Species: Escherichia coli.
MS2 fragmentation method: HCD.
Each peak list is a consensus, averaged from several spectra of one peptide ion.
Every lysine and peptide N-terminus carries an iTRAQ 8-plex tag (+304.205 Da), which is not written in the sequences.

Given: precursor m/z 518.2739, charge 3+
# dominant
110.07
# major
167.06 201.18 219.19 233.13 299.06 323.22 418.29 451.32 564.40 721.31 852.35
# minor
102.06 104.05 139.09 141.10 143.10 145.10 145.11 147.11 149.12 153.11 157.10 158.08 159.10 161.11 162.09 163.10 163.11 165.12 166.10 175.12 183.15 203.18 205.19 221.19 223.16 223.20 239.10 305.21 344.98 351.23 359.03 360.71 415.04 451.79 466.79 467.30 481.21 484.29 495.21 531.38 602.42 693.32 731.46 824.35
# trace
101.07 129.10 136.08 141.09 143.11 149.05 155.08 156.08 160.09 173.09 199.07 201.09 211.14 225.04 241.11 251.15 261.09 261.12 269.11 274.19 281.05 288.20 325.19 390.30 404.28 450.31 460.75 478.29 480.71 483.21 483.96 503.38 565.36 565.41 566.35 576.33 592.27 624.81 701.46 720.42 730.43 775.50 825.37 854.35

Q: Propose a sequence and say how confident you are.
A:
1) C[+39.9949]GSEMHLK [very strong]

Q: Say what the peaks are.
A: y(1) (451.32), y(2) (564.40), y(3) (701.46), y(3)^2 (351.23), b(3) (592.27), b(4) (721.31), b(5) (852.35), b(6)^2 (495.21), y(2)-NH3^2 (274.19), a(4) (693.32), a(5) (824.35), imm. E (102.06), imm. M (104.05), imm. H (110.07), whole tag (305.21), a(5) 13C (825.37)

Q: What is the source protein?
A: DNA topoisomerase 1 (topA, P06612), residues 714 to 721.